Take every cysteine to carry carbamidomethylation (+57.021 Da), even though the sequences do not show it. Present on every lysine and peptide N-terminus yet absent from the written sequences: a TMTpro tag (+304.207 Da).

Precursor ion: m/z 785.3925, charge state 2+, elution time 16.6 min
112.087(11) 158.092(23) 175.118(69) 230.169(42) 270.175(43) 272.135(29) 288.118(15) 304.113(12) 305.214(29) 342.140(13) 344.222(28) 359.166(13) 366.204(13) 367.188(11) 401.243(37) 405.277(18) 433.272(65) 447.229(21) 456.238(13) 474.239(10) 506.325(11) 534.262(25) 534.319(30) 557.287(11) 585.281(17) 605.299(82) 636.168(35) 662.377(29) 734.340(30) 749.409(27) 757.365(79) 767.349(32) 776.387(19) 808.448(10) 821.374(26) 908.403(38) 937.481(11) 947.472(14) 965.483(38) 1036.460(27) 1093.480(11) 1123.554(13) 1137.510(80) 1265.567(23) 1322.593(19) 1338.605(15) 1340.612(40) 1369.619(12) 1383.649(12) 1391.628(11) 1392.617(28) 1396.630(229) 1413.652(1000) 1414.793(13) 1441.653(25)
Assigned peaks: 175.12 y1+ +R, 447.23 y4+ +ASN, 534.26 y5+ +S, 605.30 y6+ +A, 734.34 y7+ +E, 821.37 y8+ +S, 908.40 y9+ +S, 1036.46 y10+ +Q, 1137.51 y11+ +T, 433.27 b1+ +Q, 534.32 b2+ +T, 662.38 b3+ +Q, 749.41 b4+ +S, 965.48 b6+ +SE, 1123.55 b8+ +AS, 158.09 y1-NH3+, 272.14 y2-NH3+, 359.17 y3-NH3+, 947.47 b6-H2O+, 405.28 a1+, 506.33 a2+, 776.39 p-H2O++, 288.12 internal SEA, 304.11 internal SSE, 112.09 immonium R-NH3, 305.21 cleaved tag
Proposed peptides:
- QTQSSEASASNR: high
Mods: only the fixed ones
Calculated mass: 1568.7715 Da
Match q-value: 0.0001
From protein: E3 ubiquitin-protein ligase RNF115 (Rnf115, Q9D0C1)
Location: 281-292
Organism: Mus musculus
Measured neutral mass: 1568.770 Da

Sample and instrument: The biological source of the sample is Mus musculus. The sample: material: chondrocytes; extract: total protein (unenriched); fraction: 12. Digest: trypsin. The experiment used Orbitrap Fusion Lumos as its mass spectrometer.